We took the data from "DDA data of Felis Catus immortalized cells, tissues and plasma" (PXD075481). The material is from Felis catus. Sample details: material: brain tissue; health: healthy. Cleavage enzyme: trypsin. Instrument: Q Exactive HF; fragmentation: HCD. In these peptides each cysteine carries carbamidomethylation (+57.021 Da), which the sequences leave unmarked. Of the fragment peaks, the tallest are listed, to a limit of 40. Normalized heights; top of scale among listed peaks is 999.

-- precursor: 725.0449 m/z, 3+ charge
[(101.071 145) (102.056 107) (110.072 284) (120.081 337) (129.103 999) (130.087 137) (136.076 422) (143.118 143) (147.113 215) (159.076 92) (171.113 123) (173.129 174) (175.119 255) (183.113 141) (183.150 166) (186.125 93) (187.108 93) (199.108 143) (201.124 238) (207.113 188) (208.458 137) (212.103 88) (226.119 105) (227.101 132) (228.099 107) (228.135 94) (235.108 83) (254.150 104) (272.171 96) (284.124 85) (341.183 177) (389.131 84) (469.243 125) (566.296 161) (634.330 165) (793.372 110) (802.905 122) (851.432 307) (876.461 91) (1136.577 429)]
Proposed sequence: LSASLPPEGGKPYLESFQPR
Confidence: probable, 90%
Other possibilities: none close
Modified residues: none
Elemental formula: C99H153N25O30
Share of listed intensity explained: 62%
Cleavages seen: 8 of 19
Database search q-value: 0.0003
Protein match: Reticulon (RTN4, A0ABI7VS56)
Protein positions: 788-807
Taxon: Felis catus
Ion assignments: 101.071 -> imm. Q | 102.056 -> imm. E | 120.081 -> imm. F | 136.076 -> imm. Y | 159.076 -> SA internal | 173.129 -> a2 | 175.119 -> y1 | 183.113 -> b2-H2O | 186.125 -> GK internal | 199.108 -> PE-CO internal | 201.124 -> b2 | 207.113 -> SF-CO internal | 226.119 -> QP internal | 227.101 -> PE internal | 235.108 -> SF internal | 254.150 -> b3-H2O | 272.171 -> y2 | 284.124 -> PEG internal | 341.183 -> b4-H2O | 469.243 -> PEGGK internal | 566.296 -> PPEGGK internal | 634.330 -> y5 | 802.905 -> y14^2 | 851.432 -> y15^2 | 876.461 -> y7 | 1136.577 -> y9